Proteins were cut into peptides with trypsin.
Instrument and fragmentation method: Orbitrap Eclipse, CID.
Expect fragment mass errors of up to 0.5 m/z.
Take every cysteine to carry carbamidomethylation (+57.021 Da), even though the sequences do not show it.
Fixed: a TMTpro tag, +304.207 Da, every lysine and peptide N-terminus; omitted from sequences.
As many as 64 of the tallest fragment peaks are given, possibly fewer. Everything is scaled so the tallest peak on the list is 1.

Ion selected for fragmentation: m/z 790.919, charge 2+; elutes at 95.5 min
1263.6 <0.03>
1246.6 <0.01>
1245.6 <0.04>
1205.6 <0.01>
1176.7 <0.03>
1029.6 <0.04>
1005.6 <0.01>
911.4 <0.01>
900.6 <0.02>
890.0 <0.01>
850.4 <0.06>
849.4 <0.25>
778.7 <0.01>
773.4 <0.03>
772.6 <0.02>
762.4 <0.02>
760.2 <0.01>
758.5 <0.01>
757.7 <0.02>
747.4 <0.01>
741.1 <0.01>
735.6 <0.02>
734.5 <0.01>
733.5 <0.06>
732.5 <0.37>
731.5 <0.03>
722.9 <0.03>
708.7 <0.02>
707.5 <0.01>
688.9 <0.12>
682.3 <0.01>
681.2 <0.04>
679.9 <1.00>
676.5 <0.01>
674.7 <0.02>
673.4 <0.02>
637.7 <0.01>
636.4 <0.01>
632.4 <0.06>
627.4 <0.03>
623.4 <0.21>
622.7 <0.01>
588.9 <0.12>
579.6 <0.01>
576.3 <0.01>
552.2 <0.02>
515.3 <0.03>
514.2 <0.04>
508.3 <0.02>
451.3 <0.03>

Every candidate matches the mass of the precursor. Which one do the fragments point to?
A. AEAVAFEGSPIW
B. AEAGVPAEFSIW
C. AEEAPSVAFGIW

B: AEAGVPAEFSIW. Matched b and y ion counts: 4 for A, 11 for B and 2 for C.

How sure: almost certain, 99%
Peak identities: b5 = 732.5 | y7 = 849.4 | b5 13C = 733.5 | y7 13C = 850.4 | b10-H2O = 1245.6 | b8 = 1029.6 | b9 = 1176.7 | b10 = 1263.6 | b7 = 900.6 | y4 = 552.2 | b10-H2O 13C = 1246.6